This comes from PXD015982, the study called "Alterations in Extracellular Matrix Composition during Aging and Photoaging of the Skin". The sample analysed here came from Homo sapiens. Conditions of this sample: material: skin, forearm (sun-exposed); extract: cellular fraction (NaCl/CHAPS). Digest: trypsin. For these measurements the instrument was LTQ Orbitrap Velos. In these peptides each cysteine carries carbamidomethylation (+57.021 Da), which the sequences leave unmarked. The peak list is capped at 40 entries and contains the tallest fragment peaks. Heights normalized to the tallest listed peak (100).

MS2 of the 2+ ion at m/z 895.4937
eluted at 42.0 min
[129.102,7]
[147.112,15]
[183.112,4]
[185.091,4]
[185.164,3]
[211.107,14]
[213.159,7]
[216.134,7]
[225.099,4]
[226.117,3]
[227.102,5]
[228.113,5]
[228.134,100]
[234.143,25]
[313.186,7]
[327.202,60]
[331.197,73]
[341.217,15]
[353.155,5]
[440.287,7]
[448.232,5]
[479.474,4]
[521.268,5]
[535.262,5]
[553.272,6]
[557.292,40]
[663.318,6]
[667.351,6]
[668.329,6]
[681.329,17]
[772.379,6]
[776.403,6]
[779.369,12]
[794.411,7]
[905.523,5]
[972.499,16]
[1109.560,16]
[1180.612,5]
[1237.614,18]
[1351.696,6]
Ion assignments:
* 129.10 = y1-H2O
* 147.11 = y1
* 185.09 = PS internal
* 185.16 = VL-CO internal
* 211.11 = b2-NH3
* 213.16 = VL internal
* 216.13 = y2-H2O
* 225.10 = HS internal
* 226.12 = QP internal
* 227.10 = PE internal
* 228.13 = b2
* 234.14 = y2
* 313.19 = y3-H2O
* 327.20 = b3
* 331.20 = y3
* 341.22 = QVL internal
* 353.16 = GAHS internal
* 440.29 = b4
* 557.29 = y5
* 667.35 = y6-H2O
* 668.33 = y6-NH3
* 772.38 = y7
* 905.52 = b9
* 972.50 = y9
* 1109.56 = y10
* 1180.61 = y11
* 1237.61 = y12
Best match: VQVLLGAHSLSQPEPSK (confidence 0.99)
Mods: none; Elemental formula: C79H132N22O25; Error: -0.3 ppm; Intensity explained: 85%; Cleavages seen: 13 of 16; Source protein: Complement factor D (CFD, P00746); Residues: 76-92; Neutral mass: 1788.973 Da